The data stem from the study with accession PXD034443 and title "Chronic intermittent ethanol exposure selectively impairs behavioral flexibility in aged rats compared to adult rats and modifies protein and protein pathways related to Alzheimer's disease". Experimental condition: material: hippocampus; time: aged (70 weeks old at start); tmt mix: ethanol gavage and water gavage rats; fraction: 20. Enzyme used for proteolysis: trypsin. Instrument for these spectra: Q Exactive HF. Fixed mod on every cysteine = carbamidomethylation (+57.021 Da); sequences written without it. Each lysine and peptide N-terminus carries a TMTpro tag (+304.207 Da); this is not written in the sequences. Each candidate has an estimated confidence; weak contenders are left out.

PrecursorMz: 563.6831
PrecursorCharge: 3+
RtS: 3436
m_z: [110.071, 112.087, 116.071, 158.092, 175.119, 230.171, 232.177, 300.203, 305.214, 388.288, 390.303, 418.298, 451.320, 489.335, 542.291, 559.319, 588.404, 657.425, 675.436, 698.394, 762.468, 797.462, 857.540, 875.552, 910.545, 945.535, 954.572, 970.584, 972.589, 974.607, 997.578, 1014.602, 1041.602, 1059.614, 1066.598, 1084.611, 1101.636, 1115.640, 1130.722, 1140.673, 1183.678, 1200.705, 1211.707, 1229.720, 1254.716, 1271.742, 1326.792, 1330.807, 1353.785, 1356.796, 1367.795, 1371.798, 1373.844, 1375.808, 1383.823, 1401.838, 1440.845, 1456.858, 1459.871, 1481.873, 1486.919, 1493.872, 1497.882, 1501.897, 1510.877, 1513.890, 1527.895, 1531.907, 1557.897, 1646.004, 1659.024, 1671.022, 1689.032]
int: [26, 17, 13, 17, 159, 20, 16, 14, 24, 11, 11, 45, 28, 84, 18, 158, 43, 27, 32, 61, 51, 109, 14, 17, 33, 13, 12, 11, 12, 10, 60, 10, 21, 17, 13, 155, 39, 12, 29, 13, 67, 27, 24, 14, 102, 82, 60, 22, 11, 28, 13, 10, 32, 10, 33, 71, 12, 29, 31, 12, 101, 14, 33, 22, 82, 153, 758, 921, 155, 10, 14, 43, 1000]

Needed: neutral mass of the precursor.
A neutral mass of 1688.027 Da follows from (m/z − 1.00728) × 3.

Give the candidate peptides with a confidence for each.
LAVSSIVRPSSIR, probability 0.99

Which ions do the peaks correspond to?
112.087 immonium R-NH3
158.092 y1-NH3
175.119 y1
305.214 intact tag
390.303 a1
418.298 b1
489.335 b2
542.291 y5-NH3
559.319 y5
588.404 b3
657.425 b4-H2O
675.436 b4
698.394 y6-NH3
762.468 b5
797.462 y7-NH3
857.540 b6-H2O
875.552 b6
910.545 y8-NH3
997.578 y9-NH3
1014.602 y9
1084.611 y10-NH3
1101.636 y10
1130.722 b8
1183.678 y11-NH3
1200.705 y11
1254.716 y12-NH3
1271.742 y12
1373.844 a11
1383.823 b11-H2O
1401.838 b11
1497.882 b12-NH3
1689.032 parent

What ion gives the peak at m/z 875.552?
At m/z 875.552: b6, corresponding to the first 6 residues (LAVSSI), charge 1+.

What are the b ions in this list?
b1, b2, b3, b4, b5, b6, b8 and b11.

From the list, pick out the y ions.
y1, y5, y9, y10, y11 and y12.